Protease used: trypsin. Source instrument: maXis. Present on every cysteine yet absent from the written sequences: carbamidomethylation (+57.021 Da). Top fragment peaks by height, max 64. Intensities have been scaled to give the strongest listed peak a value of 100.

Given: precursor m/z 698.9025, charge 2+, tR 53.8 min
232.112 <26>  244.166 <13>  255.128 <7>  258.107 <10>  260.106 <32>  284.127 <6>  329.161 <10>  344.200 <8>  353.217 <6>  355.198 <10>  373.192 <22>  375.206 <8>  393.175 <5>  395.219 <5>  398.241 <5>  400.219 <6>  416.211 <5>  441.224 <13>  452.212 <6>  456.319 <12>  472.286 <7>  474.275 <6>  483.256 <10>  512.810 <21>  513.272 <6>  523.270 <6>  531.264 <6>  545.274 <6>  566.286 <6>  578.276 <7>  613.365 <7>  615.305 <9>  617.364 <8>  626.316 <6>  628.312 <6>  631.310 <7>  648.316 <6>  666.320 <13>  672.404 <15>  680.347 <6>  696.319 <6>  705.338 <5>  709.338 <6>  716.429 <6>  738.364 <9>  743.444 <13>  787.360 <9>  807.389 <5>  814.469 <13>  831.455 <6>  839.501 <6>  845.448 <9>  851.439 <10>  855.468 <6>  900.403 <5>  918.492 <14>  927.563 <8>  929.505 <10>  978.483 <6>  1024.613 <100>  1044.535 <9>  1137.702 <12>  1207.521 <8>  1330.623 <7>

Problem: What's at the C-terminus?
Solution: Arginine (R)

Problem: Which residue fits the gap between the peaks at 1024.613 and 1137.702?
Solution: Gap: 113.089 | Match: leucine or isoleucine (L/I) | Residue mass: 113.084

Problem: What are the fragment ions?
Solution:
mz,ion
472.286,y4
672.404,y6
743.444,y7
814.469,y8
927.563,y9
1024.613,y10
512.810,y10^2+
1137.702,y11
260.106,b2
373.192,b3
232.112,a2
353.217,internal PLAA

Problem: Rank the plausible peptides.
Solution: CVIPLAASISPIR
ID confidence: 99%
Runners-up: n/a

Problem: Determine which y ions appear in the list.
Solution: y4, y6, y7, y8, y9, y10 and y11.